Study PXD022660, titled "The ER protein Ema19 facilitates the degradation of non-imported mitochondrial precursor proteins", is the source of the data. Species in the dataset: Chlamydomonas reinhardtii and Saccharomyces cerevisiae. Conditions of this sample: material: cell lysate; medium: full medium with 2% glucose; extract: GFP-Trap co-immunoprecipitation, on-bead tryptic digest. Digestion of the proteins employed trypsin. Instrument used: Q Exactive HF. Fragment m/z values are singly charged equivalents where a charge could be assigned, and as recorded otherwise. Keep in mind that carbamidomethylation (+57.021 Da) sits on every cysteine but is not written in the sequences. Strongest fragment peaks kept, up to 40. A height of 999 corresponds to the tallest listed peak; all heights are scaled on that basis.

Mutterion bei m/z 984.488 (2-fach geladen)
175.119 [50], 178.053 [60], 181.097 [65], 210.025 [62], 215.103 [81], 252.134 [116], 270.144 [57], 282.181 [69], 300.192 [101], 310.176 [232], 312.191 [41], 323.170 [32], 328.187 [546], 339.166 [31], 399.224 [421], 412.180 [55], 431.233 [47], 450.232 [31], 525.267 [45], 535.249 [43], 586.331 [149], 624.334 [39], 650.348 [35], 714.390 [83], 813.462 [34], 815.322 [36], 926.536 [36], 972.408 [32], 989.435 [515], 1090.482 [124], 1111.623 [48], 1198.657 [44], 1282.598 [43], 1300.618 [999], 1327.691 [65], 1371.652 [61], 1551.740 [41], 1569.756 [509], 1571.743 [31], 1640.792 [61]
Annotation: {"175.119": "y1", "535.249": "y5", "989.435": "y9", "1090.482": "y10", "1300.618": "y12", "1371.652": "y13", "1569.756": "y15", "1640.792": "y16", "215.103": "b2", "328.187": "b3", "399.224": "b4", "972.408": "y9-17", "1282.598": "y12-18", "1551.740": "y15-18", "310.176": "b3-18", "650.348": "b7-18", "300.192": "a3", "252.134": "int. APT-18", "270.144": "int. APT", "282.181": "int. IAP", "312.191": "int. PIT"}
Proposed peptide: [Acetyl]-ATIAPTAPITPPMESTGDR (prob. 99%)
Mods: acetylation on the N-terminus; Chemical formula: C84H138N22O30S; Monoisotopic mass: 1966.9670 Da; Bonds covered: 9 of 18; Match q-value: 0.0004; Neutral mass: 1966.961 Da; Order not fixed by the main ion series: A1-T2, P5-T6, P8-I9, P11-E14, S15-D18